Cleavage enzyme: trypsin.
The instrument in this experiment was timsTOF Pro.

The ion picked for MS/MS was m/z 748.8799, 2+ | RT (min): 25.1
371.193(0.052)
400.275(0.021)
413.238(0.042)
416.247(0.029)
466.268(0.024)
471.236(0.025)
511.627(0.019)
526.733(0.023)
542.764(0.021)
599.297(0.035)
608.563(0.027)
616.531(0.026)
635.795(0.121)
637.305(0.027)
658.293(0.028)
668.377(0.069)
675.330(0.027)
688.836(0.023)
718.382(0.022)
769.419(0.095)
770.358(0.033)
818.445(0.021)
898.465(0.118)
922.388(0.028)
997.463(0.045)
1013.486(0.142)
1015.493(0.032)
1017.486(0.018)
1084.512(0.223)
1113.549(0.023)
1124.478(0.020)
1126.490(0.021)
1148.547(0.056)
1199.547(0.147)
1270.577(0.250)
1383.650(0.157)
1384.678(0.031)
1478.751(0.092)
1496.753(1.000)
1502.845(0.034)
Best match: LIADADETYRTTK
Estimated probability: 99%
Theoretical neutral mass: 1495.7518 Da
Explained intensity: 79%
Backbone bonds with an ion: 9 of 12
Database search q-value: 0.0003
Precursor neutral mass: 1495.745 Da
Residues the ladder does not order: Y9-R10, T11-K13
Fragment assignments: int(IADA) = 371.19 | b4 = 413.24 | b5-H2O = 466.27 | y9²⁺ = 542.76 | b6 = 599.30 | y11²⁺ = 635.80 | y5 = 668.38 | y6 = 769.42 | y7 = 898.47 | y8 = 1013.49 | y9 = 1084.51 | b10 = 1148.55 | y10 = 1199.55 | y11 = 1270.58 | y12 = 1383.65 | parent = 1496.75